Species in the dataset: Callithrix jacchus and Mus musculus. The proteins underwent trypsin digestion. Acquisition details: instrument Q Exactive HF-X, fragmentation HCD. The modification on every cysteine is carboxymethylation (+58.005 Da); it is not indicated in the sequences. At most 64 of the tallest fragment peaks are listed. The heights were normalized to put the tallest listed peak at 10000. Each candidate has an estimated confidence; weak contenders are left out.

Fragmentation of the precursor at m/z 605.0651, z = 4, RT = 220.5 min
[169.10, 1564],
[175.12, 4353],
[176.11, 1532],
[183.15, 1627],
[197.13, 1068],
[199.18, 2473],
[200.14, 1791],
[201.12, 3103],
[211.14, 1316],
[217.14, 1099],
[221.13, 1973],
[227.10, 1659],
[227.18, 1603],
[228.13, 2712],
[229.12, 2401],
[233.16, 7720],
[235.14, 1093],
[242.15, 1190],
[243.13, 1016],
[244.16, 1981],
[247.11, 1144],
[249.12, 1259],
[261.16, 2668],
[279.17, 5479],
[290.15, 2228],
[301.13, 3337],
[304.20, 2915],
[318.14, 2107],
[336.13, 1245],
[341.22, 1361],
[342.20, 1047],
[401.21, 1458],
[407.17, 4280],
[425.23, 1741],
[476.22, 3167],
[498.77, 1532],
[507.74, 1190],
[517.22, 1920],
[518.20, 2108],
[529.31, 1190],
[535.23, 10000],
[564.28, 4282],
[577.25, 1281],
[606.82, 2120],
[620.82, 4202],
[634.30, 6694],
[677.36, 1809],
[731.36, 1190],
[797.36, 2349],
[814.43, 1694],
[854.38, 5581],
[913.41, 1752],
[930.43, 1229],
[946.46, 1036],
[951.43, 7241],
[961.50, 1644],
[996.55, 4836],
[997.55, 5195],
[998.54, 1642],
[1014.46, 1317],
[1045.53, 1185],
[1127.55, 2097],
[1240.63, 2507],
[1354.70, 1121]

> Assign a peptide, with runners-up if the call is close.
{"YHCKPLVDILILPGYVQACR": "firm, 99%"}

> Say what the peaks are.
175.12: y1, 183.15: int. PL-CO, 199.18: int. IL-CO, 200.14: int. VQ-CO, 201.12: int. DI-CO, 211.14: int. PL, 227.18: int. IL, 228.13: int. VQ, 229.12: int. DI, 301.13: b2, 318.14: int. PGY, 336.13: y2, 342.20: int. DIL, 407.17: y3, 476.22: y8++, 507.74: b8++, 517.22: y4-H2O, 518.20: y4-NH3, 535.23: y4, 564.28: b9++, 620.82: b10++, 634.30: y5, 677.36: b11++, 797.36: y6, 854.38: y7, 951.43: y8, 1014.46: b8, 1127.55: b9, 1240.63: b10

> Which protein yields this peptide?
Claudin-11 (Cldn11, Q60771, Mus musculus), residues 63 to 82 (not unique: other genes encoding it, 1).

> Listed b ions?
b2, b8, b9, b10 and b11.